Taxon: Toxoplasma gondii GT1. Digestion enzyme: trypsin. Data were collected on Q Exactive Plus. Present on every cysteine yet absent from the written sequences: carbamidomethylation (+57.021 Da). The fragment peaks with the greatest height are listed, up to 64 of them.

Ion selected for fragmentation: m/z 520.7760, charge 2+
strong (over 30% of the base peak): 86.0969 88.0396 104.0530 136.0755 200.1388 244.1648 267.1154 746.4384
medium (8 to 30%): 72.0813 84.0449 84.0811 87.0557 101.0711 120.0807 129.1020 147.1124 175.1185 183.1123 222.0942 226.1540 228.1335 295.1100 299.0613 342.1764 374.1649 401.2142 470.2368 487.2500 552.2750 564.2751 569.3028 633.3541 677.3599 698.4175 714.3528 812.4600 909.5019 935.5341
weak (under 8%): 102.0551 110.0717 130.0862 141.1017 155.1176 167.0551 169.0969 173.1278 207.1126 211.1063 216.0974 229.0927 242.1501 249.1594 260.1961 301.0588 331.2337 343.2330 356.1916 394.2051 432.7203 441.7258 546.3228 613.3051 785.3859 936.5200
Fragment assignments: imm Q-NH3 84.04, imm K-NH3 84.08, imm L/I 86.10, imm Q 101.07, imm M 104.05, y_1-H2O 129.10, y_1-NH3 130.09, imm Y 136.08, y_1 147.11, y_2 260.20, a_2 267.12, b_2 295.11, y_3 331.23, internal SSQA 374.16, y_5 546.32, y_6 633.35, y_7 746.44, y_8 909.50
Possible sequences:
* MYLSSQAIK (confidence 0.99)
Modifications: none; Monoisotopic mass: 1039.5372 Da; Matched intensity: 44%; Source protein: Serine/threonine-protein kinase ROP18 (ROP18, Q2PAY2); Protein positions: 387-395; Measured neutral mass: 1039.537 Da; Stretches of unproven order: S5-Q6
Probably mixed in: NLNNLQVPK, 2+, precursor 520.30. Ions: b_2 228.13, y_2 244.16, b_3 342.18, y_3 343.23, b_5 569.30, y_6 698.42, y_7 812.46